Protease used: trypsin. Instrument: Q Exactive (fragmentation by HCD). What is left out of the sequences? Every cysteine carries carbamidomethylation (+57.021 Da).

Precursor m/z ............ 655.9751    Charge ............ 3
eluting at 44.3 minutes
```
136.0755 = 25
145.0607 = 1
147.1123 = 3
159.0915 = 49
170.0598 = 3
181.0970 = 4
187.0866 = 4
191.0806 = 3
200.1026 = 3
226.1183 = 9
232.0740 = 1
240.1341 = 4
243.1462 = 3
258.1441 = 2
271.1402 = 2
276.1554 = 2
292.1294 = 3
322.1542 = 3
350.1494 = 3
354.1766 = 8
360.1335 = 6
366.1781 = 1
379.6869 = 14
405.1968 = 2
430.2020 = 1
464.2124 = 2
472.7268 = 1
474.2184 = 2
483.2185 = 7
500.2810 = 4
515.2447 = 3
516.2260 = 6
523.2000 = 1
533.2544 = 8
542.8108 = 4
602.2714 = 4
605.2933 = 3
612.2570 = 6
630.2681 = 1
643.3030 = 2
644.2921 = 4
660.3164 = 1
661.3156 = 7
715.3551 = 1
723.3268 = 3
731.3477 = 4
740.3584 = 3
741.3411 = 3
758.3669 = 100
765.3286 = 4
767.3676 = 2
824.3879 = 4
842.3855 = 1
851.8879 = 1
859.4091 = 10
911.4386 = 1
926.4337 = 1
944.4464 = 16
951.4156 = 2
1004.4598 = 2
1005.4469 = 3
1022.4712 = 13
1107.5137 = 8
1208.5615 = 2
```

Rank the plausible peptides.
GSLK(+114.04)CAQYWPQQEEK
Estimated probability: 99%
Other possibilities: none in contention

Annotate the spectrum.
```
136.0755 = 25 immonium Y
145.0607 = 1 b2
147.1123 = 3 y1
159.0915 = 49 immonium W
170.0598 = 3 ?
181.0970 = 4 ?
187.0866 = 4 ?
191.0806 = 3 ?
200.1026 = 3 internal AQ
226.1183 = 9 internal PQ
232.0740 = 1 internal CA
240.1341 = 4 b3-H2O
243.1462 = 3 ?
258.1441 = 2 b3
271.1402 = 2 ?
276.1554 = 2 y2
292.1294 = 3 internal QY
322.1542 = 3 y5-H2O++
350.1494 = 3 internal YW
354.1766 = 8 internal PQQ
360.1335 = 6 internal CAQ
366.1781 = 1 b6++
379.6869 = 14 y6++
405.1968 = 2 y3
430.2020 = 1 b7++
464.2124 = 2 y7-NH3++
472.7268 = 1 y7++
474.2184 = 2 ?
483.2185 = 7 internal PQQE
500.2810 = 4 b4
515.2447 = 3 y4-H2O
516.2260 = 6 y4-NH3
523.2000 = 1 internal CAQY
533.2544 = 8 y4
542.8108 = 4 ?
602.2714 = 4 internal K(+114.04)CAQ
605.2933 = 3 ?
612.2570 = 6 ?
630.2681 = 1 ?
643.3030 = 2 y5-H2O
644.2921 = 4 y5-NH3
660.3164 = 1 b5
661.3156 = 7 y5
715.3551 = 1 ?
723.3268 = 3 ?
731.3477 = 4 b6
740.3584 = 3 y6-H2O
741.3411 = 3 y6-NH3
758.3669 = 100 y6
765.3286 = 4 ?
767.3676 = 2 ?
824.3879 = 4 ?
842.3855 = 1 b7-NH3
851.8879 = 1 ?
859.4091 = 10 b7
911.4386 = 1 y13++
926.4337 = 1 y7-H2O
944.4464 = 16 y7
951.4156 = 2 ?
1004.4598 = 2 b8-H2O
1005.4469 = 3 b8-NH3
1022.4712 = 13 b8
1107.5137 = 8 y8
1208.5615 = 2 b9
```

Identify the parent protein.
Tyrosine-protein phosphatase non-receptor type 1 (Ptpn1, P35821), residues 117 to 131.